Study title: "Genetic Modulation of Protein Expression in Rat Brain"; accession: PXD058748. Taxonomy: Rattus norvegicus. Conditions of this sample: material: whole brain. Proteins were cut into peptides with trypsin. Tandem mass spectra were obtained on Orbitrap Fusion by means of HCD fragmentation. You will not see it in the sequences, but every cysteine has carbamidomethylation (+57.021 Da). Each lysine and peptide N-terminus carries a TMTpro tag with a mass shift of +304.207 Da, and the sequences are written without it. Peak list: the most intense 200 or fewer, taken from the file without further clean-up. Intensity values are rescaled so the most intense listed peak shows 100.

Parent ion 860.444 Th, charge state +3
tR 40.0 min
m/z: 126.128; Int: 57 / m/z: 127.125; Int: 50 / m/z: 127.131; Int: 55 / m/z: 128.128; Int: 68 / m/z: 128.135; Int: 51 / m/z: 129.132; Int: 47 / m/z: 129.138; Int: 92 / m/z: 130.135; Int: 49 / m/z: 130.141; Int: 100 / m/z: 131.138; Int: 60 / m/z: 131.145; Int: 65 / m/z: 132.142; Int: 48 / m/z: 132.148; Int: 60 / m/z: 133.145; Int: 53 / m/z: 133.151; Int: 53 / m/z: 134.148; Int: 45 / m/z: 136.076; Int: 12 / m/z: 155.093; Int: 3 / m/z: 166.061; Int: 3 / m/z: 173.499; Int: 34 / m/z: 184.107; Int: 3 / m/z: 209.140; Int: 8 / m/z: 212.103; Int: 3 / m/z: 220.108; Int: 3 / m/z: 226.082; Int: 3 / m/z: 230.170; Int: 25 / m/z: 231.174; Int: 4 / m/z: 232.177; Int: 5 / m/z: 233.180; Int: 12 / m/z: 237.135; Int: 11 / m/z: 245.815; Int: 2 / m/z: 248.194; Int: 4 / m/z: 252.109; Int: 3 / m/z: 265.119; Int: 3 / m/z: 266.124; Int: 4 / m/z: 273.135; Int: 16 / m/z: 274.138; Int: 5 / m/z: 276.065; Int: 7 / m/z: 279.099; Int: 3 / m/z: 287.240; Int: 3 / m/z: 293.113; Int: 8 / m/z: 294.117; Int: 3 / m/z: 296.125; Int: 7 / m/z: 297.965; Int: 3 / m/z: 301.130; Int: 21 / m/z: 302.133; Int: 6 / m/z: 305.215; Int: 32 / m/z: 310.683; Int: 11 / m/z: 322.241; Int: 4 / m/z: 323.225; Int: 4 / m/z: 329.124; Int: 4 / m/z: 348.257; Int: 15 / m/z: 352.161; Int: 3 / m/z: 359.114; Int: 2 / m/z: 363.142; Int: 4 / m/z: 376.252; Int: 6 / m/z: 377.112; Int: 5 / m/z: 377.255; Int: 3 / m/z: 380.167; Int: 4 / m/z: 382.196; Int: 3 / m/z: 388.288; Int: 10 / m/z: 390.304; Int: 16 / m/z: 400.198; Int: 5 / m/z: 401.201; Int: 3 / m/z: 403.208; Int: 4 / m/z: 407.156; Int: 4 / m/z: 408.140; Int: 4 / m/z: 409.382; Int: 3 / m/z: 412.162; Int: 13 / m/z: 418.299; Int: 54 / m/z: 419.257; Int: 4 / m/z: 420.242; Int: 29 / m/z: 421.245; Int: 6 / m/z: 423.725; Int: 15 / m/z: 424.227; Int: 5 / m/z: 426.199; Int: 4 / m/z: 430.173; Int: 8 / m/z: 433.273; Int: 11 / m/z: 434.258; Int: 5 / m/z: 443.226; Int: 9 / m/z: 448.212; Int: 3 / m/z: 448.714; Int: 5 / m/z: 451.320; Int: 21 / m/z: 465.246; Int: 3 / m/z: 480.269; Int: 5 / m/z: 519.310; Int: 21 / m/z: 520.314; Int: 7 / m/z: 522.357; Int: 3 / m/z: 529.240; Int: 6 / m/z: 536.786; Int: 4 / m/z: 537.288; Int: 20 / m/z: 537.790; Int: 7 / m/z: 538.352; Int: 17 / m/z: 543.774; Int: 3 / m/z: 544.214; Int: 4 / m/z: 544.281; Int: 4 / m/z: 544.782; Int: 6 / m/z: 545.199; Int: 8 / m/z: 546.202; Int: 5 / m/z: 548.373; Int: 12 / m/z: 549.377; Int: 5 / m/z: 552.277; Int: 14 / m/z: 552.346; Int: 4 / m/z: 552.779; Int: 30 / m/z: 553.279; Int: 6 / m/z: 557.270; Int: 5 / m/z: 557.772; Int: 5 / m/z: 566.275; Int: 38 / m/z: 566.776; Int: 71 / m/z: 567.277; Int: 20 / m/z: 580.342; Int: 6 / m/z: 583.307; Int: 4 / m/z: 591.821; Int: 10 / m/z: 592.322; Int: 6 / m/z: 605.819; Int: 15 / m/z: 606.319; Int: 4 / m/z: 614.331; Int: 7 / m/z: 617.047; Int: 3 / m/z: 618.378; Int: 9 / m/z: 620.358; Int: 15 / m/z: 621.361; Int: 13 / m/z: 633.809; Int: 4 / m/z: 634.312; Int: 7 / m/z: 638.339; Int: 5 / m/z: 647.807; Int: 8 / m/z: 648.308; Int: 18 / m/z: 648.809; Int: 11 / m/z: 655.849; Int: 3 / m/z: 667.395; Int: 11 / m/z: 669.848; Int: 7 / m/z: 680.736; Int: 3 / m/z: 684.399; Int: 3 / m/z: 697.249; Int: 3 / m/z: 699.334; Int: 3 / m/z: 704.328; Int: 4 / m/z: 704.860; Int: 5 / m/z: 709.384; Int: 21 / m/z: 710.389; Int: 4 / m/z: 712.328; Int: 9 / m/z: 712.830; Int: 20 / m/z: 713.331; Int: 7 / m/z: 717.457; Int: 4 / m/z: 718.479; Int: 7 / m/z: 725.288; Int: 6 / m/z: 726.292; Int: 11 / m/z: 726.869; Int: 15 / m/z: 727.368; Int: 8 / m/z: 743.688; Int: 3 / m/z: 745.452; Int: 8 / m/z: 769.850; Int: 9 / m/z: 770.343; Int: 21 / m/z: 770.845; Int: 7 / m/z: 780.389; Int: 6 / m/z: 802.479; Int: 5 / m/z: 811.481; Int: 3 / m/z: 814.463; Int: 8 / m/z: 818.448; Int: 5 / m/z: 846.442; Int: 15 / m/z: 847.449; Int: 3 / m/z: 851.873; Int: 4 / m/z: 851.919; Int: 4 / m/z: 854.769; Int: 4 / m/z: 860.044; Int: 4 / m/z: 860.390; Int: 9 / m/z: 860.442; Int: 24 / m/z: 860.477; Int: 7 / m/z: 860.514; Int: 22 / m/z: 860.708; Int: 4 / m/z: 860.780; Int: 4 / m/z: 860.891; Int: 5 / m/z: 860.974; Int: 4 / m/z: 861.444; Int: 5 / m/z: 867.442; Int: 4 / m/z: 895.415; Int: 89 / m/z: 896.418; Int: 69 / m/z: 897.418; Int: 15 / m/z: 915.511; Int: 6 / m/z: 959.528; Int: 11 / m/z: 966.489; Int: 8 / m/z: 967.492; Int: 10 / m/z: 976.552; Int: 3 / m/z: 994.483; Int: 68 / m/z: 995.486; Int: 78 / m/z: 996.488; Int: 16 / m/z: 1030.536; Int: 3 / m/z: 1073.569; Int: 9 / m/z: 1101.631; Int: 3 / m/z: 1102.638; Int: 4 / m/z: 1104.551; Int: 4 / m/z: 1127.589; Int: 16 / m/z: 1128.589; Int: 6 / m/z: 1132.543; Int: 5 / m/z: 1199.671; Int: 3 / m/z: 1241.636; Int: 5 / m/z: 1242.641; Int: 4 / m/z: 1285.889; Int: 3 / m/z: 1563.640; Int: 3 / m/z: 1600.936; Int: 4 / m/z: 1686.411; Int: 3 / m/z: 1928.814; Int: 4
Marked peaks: 451.320: y1, 538.352: y2, 667.395: y3, 814.463: y4, 915.511: y5, 1030.536: y6, 1127.589: y7, 1241.636: y8, 867.442: y12(2+), 433.273: b1, 580.342: b2, 709.384: b3, 846.442: b4, 423.725: b4(2+), 959.528: b5, 480.269: b5(2+), 1073.569: b6, 537.288: b6(2+), 605.819: b7(2+), 669.848: b8(2+), 726.869: b9(2+), 552.346: a2, 818.448: a4, 854.769: precursor-17(3+), 860.442: precursor(3+), 305.215: cleaved tag, 126.128: reporter, 127.125: reporter, 127.131: reporter, 128.128: reporter, 128.135: reporter, 129.132: reporter, 129.138: reporter, 130.135: reporter, 130.141: reporter, 131.138: reporter, 131.145: reporter, 132.142: reporter, 132.148: reporter, 133.145: reporter, 133.151: reporter, 134.148: reporter, 424.227: b4(2+) isotope, 537.790: b6(2+) isotope, 606.319: b7(2+) isotope, 710.389: b3 isotope, 727.368: b9(2+) isotope, 847.449: b4 isotope, 1128.589: y7 isotope, 1242.641: y8 isotope
What it could be:
1. QFEHLNHQNPDTFESK 99%
PTMs: only the fixed ones
Theoretical neutral mass: 2578.3061 Da
Matched intensity: 47%
Species: Rattus norvegicus
Precursor neutral mass: 2578.310 Da
Order taken from the database: none